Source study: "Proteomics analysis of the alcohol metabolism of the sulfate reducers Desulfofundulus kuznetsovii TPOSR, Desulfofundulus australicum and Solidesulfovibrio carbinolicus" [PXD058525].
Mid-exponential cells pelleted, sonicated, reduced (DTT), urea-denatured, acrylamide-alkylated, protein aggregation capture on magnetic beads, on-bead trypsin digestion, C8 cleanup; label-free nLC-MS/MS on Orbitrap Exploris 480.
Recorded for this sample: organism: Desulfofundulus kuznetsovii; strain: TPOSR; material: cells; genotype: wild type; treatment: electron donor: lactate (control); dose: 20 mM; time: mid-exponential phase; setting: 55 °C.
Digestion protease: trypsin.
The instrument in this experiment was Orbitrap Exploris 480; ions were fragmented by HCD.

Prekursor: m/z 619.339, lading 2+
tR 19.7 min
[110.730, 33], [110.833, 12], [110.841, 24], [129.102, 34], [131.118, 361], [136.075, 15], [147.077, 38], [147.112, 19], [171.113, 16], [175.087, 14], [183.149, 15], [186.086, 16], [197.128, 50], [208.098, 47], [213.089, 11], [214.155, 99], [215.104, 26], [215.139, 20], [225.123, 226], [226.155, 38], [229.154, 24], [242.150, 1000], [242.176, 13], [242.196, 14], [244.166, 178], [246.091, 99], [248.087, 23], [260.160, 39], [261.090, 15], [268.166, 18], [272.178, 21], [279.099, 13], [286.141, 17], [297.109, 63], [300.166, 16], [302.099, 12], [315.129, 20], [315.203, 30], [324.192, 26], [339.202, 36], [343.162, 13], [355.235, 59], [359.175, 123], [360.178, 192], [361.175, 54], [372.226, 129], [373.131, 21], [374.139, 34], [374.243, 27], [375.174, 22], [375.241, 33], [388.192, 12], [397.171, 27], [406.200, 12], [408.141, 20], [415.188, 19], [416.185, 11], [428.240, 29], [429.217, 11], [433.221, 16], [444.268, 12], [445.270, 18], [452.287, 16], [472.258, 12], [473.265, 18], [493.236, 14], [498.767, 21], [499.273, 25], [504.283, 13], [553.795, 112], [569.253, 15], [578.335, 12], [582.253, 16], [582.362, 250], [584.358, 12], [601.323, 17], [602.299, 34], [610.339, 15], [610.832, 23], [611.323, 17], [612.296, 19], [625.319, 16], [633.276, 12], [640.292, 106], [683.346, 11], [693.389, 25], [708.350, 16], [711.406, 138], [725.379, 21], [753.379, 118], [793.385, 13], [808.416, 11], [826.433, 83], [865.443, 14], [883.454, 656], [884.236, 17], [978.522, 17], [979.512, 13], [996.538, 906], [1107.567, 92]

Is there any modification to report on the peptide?
Nope.

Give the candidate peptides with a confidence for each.
LQIGDEPIGAPK
ID confidence: highly likely

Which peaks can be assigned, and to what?
y1 at 147.11, y2 at 244.17, y3 at 315.20, y4 at 372.23, y6 at 582.36, y7 at 711.41, y8 at 826.43, y9 at 883.45, y10 at 996.54, y10++ at 498.77, b2 at 242.15, b3 at 355.24, b7 at 753.38, y1-H2O at 129.10, y2-H2O at 226.16, y7-H2O at 693.39, y8-H2O at 808.42, y9-H2O at 865.44, y9-H2O++ at 433.22, y10-H2O at 978.52, y10-NH3 at 979.51, y11-NH3 at 1107.57, y11-H2O++ at 553.80, b2-NH3 at 225.12, a2 at 214.16, a7 at 725.38, p-H2O++ at 610.34, p-NH3++ at 610.83, int. IG at 171.11, int. PIG at 268.17, int. IGD at 286.14, int. GDE at 302.10, int. PIGA at 339.20, y10++ 13C at 499.27

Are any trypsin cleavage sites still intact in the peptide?
No site was missed.

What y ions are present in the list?
y1, y2, y3, y4, y6, y7, y8, y9 and y10.

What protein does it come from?
2-oxoglutarate ferredoxin oxidoreductase subunit gamma (SAMN02745218_01540, A0A1M4Z9S7, Desulfofundulus australicus), residues 54 to 65; it is shared, with other genes numbering 2.

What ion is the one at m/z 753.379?
The peak at m/z 753.379 is b7: the first 7 residues (LQIGDEP), charge 1+.